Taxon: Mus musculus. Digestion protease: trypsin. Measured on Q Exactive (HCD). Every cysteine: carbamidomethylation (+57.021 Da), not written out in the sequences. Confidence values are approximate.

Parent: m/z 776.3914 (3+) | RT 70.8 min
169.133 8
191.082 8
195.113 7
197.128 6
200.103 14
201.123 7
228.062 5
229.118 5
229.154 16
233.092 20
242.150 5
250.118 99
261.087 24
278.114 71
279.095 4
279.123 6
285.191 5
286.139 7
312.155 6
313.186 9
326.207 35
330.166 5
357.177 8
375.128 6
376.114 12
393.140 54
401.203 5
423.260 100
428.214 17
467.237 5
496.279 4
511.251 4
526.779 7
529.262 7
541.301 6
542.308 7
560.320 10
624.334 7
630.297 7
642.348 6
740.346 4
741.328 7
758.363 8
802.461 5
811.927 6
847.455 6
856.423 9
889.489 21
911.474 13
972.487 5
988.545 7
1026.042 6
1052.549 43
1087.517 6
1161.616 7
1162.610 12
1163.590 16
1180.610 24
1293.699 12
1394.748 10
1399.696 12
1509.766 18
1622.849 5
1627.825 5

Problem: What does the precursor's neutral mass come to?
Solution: The value is 2326.152 Da, the product of (m/z − 1.00728) and 3.

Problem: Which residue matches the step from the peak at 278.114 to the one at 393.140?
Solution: Here the gap is 115.026, a match for aspartate (D) with its residue mass of 115.027.

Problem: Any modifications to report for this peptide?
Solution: Yes. To be listed: a diglycine remnant of ubiquitin on K15.

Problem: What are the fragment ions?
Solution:
| m/z | ion |
|---|---|
| 229.154 | y2 |
| 326.207 | y3 |
| 423.260 | y4 |
| 560.320 | y5 |
| 802.461 | y6 |
| 889.489 | y7 |
| 1052.549 | y8 |
| 526.779 | y8²⁺ |
| 1180.610 | y9 |
| 1293.699 | y10 |
| 1394.748 | y11 |
| 1509.766 | y12 |
| 1622.849 | y13 |
| 811.927 | y13²⁺ |
| 847.455 | y14²⁺ |
| 911.474 | y16²⁺ |
| 278.114 | b2 |
| 393.140 | b3 |
| 1162.610 | y9-H2O |
| 1163.590 | y9-NH3 |
| 261.087 | b2-NH3 |
| 375.128 | b3-H2O |
| 376.114 | b3-NH3 |
| 250.118 | a2 |
| 195.113 | PP internal |
| 200.103 | GAA internal |
| 201.123 | DI-CO internal |
| 229.118 | DI internal |
| 242.150 | IQ internal |
| 279.095 | YD internal |
| 286.139 | DIG internal |
| 312.155 | LDT-H2O internal |
| 313.186 | IGAA internal |
| 330.166 | LDT internal |
| 357.177 | DIGA internal |
| 401.203 | ALDT internal |
| 467.237 | SK(+114.04)H internal |
| 630.297 | YSK(+114.04)H internal |

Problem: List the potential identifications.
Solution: NYDIGAALDTIQYSK(+114.04)HPPPL
How sure: 99%